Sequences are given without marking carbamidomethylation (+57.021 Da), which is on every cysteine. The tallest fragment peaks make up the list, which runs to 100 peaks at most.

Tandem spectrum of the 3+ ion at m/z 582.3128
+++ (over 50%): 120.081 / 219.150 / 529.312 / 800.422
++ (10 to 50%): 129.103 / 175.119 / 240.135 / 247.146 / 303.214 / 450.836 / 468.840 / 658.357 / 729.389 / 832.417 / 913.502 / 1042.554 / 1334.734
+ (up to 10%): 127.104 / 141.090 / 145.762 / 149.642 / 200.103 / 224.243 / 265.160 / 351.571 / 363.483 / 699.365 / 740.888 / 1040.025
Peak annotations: y(1) +R at 175.12 | y(2) +K at 303.21 | y(4) +PE at 529.31 | y(4)++ at 265.16 | y(5) +E at 658.36 | y(6) +A at 729.39 | y(7) +A at 800.42 | y(8) +I at 913.50 | y(9) +E at 1042.55 | b(2) +FV at 247.15 | b(7) at 832.42 | y(13)-H2O++ at 740.89 | a(2) at 219.15 | internal QA at 200.10 | Imm-F at 120.08
Peptide: FVQAEKEIAAEPEKR
Confidence in the match: 0.99
Also possible: none
Modifications: none | Explained intensity: 77% | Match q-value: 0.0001 | Protein's organism: Verticillium dahliae | Order not fixed by the main ion series: F1-V2, Q3-K6, P12-E13

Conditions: The analysed material came from Verticillium dahliae JR2. Experimental condition: strain: JR2; material: mycelium; medium: potato dextrose medium; time: 72 h growth; extract: GFP-Trap affinity pull-down. Peptides were generated by digestion with trypsin. Run on Q Exactive HF. The software merged each recognised isotope cluster into one peak at charge 1.